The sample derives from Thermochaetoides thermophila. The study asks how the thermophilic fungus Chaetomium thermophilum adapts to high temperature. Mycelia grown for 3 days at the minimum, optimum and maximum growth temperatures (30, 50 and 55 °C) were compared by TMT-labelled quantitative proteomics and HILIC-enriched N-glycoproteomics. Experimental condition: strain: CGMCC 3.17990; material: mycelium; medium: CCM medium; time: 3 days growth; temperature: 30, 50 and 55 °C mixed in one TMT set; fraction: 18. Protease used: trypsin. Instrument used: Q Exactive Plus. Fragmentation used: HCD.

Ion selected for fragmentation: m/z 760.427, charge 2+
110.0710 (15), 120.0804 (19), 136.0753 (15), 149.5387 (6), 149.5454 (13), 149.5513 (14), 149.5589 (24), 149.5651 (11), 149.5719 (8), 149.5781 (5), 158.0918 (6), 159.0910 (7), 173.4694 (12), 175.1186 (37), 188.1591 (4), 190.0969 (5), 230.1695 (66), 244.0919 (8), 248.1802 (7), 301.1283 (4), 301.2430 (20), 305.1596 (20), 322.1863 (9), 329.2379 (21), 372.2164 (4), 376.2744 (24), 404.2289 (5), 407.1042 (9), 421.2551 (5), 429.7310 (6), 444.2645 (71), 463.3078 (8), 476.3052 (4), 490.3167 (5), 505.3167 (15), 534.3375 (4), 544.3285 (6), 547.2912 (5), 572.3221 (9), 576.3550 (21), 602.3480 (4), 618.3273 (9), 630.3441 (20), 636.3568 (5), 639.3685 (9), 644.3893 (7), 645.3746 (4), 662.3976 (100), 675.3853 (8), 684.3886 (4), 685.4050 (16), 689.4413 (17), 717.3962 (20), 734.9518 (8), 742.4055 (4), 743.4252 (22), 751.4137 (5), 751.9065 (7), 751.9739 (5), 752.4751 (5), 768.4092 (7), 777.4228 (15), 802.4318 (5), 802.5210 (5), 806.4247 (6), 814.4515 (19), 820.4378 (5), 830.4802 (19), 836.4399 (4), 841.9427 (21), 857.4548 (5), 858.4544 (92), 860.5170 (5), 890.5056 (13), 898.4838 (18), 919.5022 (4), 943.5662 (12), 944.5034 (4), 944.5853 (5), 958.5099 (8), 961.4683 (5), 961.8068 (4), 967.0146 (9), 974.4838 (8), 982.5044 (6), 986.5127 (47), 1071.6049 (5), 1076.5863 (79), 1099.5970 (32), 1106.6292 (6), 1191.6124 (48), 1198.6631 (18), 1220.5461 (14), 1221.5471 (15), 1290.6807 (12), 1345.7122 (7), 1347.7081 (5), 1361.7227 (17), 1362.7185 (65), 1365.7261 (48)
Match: (tmt)-VDWLDQLVFR (confident, 99%)
Modified residues: a TMT 6/10/11-plex tag on the N-terminus | Molecular formula: C69[13C]4H111N16[15N]O18 | Monoisotopic mass: 1518.8398 Da | Share of listed intensity explained: 52% | Cleavages seen: 9 of 9 | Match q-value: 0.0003 | Organism: Chaetomium thermophilum | Residues whose order the peaks leave open: none
Peak annotations: y5 at 662.3976; b5 at 858.4544; y8 at 1076.5863; b2 at 444.2645; cleaved tag at 230.1695; y9 at 1191.6124; b6 at 986.5127; y1 at 175.1186; b7 at 1099.5970; b4 at 743.4252; b1 at 329.2379; a1 at 301.2430; b3 at 630.3441; y2-NH3 at 305.1596; imm F at 120.0804; b8 at 1198.6631; y6 at 777.4228; y7 at 890.5056; y2 at 322.1863; int(DQ) at 244.0919; imm W at 159.0910; precursor-NH3++ at 751.9065; y1-NH3 at 158.0918; y3 at 421.2551; a7 at 1071.6049; precursor-H2O++ at 751.4137; y3-NH3 at 404.2289; a3 at 602.3480; y5-NH3 at 645.3746; y4 at 534.3375